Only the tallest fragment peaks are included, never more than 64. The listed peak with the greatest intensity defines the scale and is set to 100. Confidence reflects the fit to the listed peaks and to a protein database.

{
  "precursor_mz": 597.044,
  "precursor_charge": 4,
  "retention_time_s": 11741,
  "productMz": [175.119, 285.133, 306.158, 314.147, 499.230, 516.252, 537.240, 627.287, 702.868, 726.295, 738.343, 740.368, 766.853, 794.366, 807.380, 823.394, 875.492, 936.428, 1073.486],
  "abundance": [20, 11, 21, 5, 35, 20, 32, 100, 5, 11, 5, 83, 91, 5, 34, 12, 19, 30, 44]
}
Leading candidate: HFDVQLIGGMTLHEGMIAEMR (prob. 99%)
Modifications: none
Elemental formula: C103H165N29O30S3
Calculated mass: 2384.1439 Da
Explained intensity: 90%
Bond coverage: 11 of 20
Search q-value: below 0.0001
Taxon: Pseudomonas putida
Precursor neutral mass: 2384.147 Da
Interpreted peaks: [(175.119, "y1"), (285.133, "b2"), (306.158, "y2"), (314.147, "b5++"), (499.230, "b4"), (537.240, "y9++"), (627.287, "b5"), (738.343, "y13++"), (740.368, "b6"), (766.853, "y14++"), (807.380, "y7"), (823.394, "y15++"), (936.428, "y8"), (1073.486, "y9")]

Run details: The sample was obtained from Pseudomonas putida KT2440. Sample conditions: strain: PaW85 (KT2440 isogenic); material: whole cells; genotype: wild type; medium: M9 glucose + casamino acids; time: mid-log phase. The sample was digested using trypsin. What were the spectra measured on? LTQ Orbitrap XL.